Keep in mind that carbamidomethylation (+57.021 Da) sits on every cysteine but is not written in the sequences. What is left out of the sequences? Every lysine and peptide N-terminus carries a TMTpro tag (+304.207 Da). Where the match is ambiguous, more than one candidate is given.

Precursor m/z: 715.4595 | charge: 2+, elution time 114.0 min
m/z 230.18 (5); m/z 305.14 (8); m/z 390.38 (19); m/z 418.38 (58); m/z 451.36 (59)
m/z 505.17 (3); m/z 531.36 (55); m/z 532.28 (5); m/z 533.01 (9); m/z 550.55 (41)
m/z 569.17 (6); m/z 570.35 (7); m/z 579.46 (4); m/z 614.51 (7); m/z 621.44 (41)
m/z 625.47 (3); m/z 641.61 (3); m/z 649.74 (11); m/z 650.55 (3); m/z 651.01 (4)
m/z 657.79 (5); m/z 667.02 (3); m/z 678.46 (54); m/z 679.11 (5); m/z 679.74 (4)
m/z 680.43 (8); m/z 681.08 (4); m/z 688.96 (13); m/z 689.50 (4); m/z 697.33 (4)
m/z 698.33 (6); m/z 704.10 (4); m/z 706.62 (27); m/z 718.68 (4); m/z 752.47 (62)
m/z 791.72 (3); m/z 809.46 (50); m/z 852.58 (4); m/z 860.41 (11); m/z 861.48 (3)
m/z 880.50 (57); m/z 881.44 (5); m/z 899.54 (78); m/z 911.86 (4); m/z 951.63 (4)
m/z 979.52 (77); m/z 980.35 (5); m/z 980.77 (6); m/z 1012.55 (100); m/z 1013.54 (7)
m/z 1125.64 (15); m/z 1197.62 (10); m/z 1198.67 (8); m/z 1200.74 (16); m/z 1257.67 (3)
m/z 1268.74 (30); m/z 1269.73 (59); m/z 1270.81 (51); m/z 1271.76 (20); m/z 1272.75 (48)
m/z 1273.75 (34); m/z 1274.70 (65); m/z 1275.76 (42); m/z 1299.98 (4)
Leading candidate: LLFMAVK
ID confidence: confident, 99%
Alternatives: nothing close
Modified residues: only the fixed ones
Monoisotopic mass: 1428.9024 Da
Intensity explained: 59%
Backbone bonds with an ion: 6 of 6
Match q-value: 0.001
Source protein: Photoreceptor-specific nuclear receptor (Nr2e3, Q9QXZ7)
Location: 214-220
Species: Mus musculus
Observed mass: 1428.904 Da
Residues the ladder does not order: none
Labelled peaks:
m/z 230.18 (5) "n/a"; m/z 305.14 (8) "n/a"; m/z 390.38 (19) "a(1)"; m/z 418.38 (58) "b(1)"; m/z 451.36 (59) "y(1)"
m/z 505.17 (3) "n/a"; m/z 531.36 (55) "b(2)"; m/z 532.28 (5) "b(2) iso1"; m/z 533.01 (9) "n/a"; m/z 550.55 (41) "y(2)"
m/z 569.17 (6) "n/a"; m/z 570.35 (7) "n/a"; m/z 579.46 (4) "n/a"; m/z 614.51 (7) "n/a"; m/z 621.44 (41) "y(3)"
m/z 625.47 (3) "n/a"; m/z 641.61 (3) "n/a"; m/z 649.74 (11) "n/a"; m/z 650.55 (3) "n/a"; m/z 651.01 (4) "n/a"
m/z 657.79 (5) "n/a"; m/z 667.02 (3) "n/a"; m/z 678.46 (54) "b(3)"; m/z 679.11 (5) "n/a"; m/z 679.74 (4) "n/a"
m/z 680.43 (8) "n/a"; m/z 681.08 (4) "n/a"; m/z 688.96 (13) "n/a"; m/z 689.50 (4) "n/a"; m/z 697.33 (4) "n/a"
m/z 698.33 (6) "n/a"; m/z 704.10 (4) "n/a"; m/z 706.62 (27) "parent-H2O++"; m/z 718.68 (4) "n/a"; m/z 752.47 (62) "y(4)"
m/z 791.72 (3) "n/a"; m/z 809.46 (50) "b(4)"; m/z 852.58 (4) "a(5)"; m/z 860.41 (11) "n/a"; m/z 861.48 (3) "n/a"
m/z 880.50 (57) "b(5)"; m/z 881.44 (5) "b(5) iso1"; m/z 899.54 (78) "y(5)"; m/z 911.86 (4) "n/a"; m/z 951.63 (4) "a(6)"
m/z 979.52 (77) "b(6)"; m/z 980.35 (5) "b(6) iso1"; m/z 980.77 (6) "n/a"; m/z 1012.55 (100) "y(6)"; m/z 1013.54 (7) "y(6) iso1"
m/z 1125.64 (15) "n/a"; m/z 1197.62 (10) "n/a"; m/z 1198.67 (8) "n/a"; m/z 1200.74 (16) "n/a"; m/z 1257.67 (3) "n/a"
m/z 1268.74 (30) "n/a"; m/z 1269.73 (59) "n/a"; m/z 1270.81 (51) "n/a"; m/z 1271.76 (20) "n/a"; m/z 1272.75 (48) "n/a"
m/z 1273.75 (34) "n/a"; m/z 1274.70 (65) "n/a"; m/z 1275.76 (42) "n/a"; m/z 1299.98 (4) "n/a"

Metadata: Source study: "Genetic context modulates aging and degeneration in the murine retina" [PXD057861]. Sample organism: Mus musculus. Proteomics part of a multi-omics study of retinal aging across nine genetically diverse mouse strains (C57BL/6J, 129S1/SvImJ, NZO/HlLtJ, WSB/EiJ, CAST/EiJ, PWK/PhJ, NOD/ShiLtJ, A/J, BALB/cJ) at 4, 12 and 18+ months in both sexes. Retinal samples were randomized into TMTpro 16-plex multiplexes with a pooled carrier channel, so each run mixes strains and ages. Experimental condition: material: retina; mixed conditions: nine mouse strains at 4, 12 and 18 months, both sexes, plus pooled carrier channel. Cleavage enzyme: trypsin. Tandem mass spectra were obtained on Orbitrap Eclipse by means of CID fragmentation. Fragments were measured at unit resolution, so match them within 0.5 m/z.